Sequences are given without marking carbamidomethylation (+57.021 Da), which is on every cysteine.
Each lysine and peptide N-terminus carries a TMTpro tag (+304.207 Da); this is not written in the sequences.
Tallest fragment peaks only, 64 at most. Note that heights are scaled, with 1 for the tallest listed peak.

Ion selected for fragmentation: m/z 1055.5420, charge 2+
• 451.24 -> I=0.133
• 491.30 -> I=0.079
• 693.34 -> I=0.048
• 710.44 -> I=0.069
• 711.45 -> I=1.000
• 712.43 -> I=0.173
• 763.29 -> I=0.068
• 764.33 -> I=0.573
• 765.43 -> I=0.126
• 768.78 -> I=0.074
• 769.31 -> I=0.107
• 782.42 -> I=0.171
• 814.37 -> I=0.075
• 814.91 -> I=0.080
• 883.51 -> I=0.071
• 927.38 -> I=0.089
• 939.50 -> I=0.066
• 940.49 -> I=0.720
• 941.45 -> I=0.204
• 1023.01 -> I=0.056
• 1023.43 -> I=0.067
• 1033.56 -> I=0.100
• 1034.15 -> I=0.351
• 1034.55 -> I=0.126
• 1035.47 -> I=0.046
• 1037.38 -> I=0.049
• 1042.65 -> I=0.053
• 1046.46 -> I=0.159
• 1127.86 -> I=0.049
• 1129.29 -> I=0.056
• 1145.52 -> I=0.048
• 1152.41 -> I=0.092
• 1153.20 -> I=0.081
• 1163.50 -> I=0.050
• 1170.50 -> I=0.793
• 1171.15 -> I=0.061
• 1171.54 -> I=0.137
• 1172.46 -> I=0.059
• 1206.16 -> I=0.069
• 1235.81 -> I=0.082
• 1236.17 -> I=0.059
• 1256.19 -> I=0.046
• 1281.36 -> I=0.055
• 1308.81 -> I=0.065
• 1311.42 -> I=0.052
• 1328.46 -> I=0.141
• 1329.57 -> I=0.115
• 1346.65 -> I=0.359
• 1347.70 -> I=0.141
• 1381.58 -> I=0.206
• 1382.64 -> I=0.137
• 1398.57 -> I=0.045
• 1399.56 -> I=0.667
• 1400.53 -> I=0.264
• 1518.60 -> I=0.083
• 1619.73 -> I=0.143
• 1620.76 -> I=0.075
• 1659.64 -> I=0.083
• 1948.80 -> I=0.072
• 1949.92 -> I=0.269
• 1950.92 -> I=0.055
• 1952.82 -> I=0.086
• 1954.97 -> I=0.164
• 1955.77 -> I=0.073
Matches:
  WTGDYQDGTAPYK, probability 0.99
Molecular formula: C84[13C]14H142N18[15N]4O29; Share of listed intensity explained: 67%; Bonds covered: 9 of 12; Observed mass: 2109.069 Da; Residues whose order the peaks leave open: G3-D4, Q6-D7, P11-Y12
Peak identities:
- y3, 711.45
- b7, 1170.50
- y6, 940.49
- b10, 1399.56
- b4, 764.33
- y9, 1346.65
- b10 M+1, 1400.53
- b10-H2O, 1381.58
- y6 M+1, 941.45
- y3 M+1, 712.43
- y4, 782.42
- parent-H2O 2+, 1046.46
- y12, 1619.73
- b9, 1328.46
- y9 M+1, 1347.70
- b10-H2O M+1, 1382.64
- y1, 451.24
- b7-H2O, 1152.41
- b5, 927.38
- y11, 1518.60
- b12, 1659.64
- b1, 491.30
- y12 M+1, 1620.76
- y5, 883.51
- b9-NH3, 1311.42
- y3-H2O, 693.34

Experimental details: The origin of the sample is Macaca mulatta. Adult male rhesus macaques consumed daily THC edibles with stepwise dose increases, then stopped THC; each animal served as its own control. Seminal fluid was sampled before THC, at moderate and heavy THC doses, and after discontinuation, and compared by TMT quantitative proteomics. Experimental condition: run type: fraction series; material: seminal fluid; mixed conditions: pre-THC, moderate THC, heavy THC and post-discontinuation samples plus pooled reference. Proteins were subjected to digestion with trypsin. What were the spectra measured on? Orbitrap Fusion. Low-resolution MS/MS; allow 0.5 m/z on fragment masses.